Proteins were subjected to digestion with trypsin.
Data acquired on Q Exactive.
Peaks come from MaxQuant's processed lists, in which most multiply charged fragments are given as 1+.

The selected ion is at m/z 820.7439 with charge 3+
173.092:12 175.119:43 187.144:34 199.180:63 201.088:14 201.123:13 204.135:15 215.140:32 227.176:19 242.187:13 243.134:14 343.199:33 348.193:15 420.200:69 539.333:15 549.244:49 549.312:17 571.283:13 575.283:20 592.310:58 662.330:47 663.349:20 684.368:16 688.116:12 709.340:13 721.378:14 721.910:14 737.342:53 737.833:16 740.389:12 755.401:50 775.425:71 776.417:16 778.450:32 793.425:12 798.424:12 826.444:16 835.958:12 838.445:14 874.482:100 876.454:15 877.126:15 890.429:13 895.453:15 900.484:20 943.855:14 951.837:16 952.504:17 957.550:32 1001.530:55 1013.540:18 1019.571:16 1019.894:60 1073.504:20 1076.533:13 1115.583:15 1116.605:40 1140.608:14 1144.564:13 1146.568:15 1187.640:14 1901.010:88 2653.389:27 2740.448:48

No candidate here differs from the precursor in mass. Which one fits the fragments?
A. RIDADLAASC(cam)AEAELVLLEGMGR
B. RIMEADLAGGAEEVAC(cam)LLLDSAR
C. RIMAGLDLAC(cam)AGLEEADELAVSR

Answer: A
Compare the matched b and y ions: 14 for A, 2 for B and 2 for C.

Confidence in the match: high, 99%
Interpreted peaks: 175.119 y1, 343.199 internal LAAS, 420.200 y4, 549.244 y5, 571.283 b5, 662.330 y6, 684.368 b6, 737.342 b14 2+, 755.401 b7, 775.425 y7, 826.444 b8, 874.482 y8, 895.453 b9-H2O, 1073.504 b10, 1116.605 y10, 1187.640 y11